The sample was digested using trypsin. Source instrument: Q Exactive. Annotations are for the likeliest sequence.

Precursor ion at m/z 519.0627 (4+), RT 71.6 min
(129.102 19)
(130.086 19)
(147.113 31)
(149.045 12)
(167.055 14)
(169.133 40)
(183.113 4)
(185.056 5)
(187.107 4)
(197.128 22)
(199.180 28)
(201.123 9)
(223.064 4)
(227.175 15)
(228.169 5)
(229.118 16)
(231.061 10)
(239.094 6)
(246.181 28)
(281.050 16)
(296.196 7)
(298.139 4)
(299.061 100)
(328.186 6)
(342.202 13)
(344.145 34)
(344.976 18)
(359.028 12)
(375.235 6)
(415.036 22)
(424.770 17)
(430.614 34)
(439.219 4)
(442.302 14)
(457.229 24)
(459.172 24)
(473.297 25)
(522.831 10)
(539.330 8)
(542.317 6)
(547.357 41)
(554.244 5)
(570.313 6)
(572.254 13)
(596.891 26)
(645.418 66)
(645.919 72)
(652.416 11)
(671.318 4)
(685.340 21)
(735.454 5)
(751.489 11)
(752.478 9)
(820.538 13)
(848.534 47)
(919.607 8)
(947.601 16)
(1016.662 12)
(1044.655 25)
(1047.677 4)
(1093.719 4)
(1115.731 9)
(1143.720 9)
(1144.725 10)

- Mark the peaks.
  y1 147.113, y2 246.181, y4 442.302, y10^2 547.357, y11^2 596.891, y12^2 645.418, y12^3 430.614, b2 227.175, b3 342.202, b4 457.229, b5 570.313, b6 685.340, y1-H2O 129.102, y1-NH3 130.086, y2-H2O 228.169, b4-H2O 439.219, a2 199.180, a5 542.317, internal-VPV 296.196, internal-LDV 328.186, internal-LDD 344.145, internal-DDLD 459.172, internal-PVSVR 539.330, y12^2 isotope 645.919

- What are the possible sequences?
  LLDDLDVPVSVRPVLPVVK - confident

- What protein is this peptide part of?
  Uncharacterized protein (ERS007679_02710, A0A655IIF5), residues 34 to 52; the same sequence is also encoded elsewhere (other genes: 2).

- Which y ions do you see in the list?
  y1, y2, y4, y10, y11 and y12.

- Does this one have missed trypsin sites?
  None were missed.

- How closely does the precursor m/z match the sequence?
  m/z (calc) = 519.0634; error = -1.4 ppm.